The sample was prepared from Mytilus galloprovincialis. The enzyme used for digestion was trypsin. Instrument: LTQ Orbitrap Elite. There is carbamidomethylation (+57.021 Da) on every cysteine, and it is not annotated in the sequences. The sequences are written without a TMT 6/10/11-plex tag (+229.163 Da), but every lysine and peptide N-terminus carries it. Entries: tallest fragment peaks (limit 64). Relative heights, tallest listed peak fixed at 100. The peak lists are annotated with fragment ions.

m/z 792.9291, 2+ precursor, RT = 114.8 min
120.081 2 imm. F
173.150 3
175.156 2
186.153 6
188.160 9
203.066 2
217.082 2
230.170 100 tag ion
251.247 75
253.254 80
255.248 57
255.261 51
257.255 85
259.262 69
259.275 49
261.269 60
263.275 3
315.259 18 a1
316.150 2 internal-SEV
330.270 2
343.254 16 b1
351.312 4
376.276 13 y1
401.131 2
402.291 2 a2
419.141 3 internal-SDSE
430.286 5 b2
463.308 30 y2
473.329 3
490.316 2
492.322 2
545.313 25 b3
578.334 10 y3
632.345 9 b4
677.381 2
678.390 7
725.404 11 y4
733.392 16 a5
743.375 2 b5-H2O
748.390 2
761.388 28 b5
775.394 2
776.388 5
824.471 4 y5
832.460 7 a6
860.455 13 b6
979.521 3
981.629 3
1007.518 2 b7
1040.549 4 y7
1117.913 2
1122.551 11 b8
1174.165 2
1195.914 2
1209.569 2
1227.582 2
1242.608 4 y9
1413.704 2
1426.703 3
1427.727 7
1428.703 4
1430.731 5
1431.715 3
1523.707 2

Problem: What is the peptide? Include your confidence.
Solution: LSDSEVFDSK [99%]

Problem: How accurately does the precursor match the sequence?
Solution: Calculated m/z: 792.9297; error: -0.8 ppm.

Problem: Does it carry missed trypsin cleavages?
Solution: Zero.